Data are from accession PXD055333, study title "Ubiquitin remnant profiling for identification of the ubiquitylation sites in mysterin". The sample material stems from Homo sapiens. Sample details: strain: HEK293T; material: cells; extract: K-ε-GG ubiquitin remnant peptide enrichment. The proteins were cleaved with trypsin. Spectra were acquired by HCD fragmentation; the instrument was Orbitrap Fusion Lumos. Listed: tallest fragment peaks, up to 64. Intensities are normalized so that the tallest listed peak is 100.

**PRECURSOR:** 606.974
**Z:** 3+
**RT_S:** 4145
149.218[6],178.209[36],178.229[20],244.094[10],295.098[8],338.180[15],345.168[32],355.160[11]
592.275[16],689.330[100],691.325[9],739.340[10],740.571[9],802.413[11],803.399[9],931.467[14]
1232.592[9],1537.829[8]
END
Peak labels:
* 592.275 = y6
* 689.330 = y7
* 345.168 = y7 2+
* 802.413 = y8
* 931.467 = y9
* 244.094 = b2
* 355.160 = internal PGAE
Peptide: QDVGK[+114.0429]FVELPGAEMGK
ID confidence: probable, 90%
Also possible: none close
PTMs: a diglycine remnant of ubiquitin on K5
Molecular formula: C79H127N21O26S
Backbone bonds with an ion: 5 of 15
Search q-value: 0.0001
Species: Homo sapiens
Neutral mass: 1817.900 Da
Order taken from the database: Q1-D2, V3-V7, G11-K16